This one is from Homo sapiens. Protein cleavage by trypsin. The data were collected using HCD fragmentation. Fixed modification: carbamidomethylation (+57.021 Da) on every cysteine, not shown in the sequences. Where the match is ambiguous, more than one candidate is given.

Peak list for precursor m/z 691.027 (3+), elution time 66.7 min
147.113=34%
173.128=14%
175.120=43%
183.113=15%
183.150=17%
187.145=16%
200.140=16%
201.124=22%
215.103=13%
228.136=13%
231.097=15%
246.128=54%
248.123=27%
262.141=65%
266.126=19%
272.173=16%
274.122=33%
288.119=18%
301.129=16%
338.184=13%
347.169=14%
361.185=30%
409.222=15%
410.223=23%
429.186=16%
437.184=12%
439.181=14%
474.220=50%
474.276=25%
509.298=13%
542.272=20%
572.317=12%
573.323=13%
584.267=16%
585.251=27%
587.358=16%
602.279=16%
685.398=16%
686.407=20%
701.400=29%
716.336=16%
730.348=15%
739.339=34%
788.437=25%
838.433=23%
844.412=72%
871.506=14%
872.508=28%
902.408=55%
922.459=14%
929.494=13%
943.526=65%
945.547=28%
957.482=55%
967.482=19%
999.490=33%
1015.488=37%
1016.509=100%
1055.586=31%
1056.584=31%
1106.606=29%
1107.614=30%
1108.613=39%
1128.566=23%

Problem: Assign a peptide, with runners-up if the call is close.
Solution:
1. KVTEGLTDVILYHQPDDK | confident, 99%

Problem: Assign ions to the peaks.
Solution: 147.113 -> y1; 262.141 -> y2; 288.119 -> int. TEG; 429.186 -> int. YHQ; 474.220 -> y4; 542.272 -> int. LYHQ; 584.267 -> y5-H2O; 585.251 -> y5-NH3; 602.279 -> y5; 739.339 -> y6; 902.408 -> y7; 922.459 -> y16++; 1015.488 -> y8; 1128.566 -> y9

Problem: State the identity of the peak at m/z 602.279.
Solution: The ion at m/z 602.279 is y5, corresponding to the last 5 residues (QPDDK), charge 1+.

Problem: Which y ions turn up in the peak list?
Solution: y1, y2, y4, y5, y6, y7, y8, y9 and y16.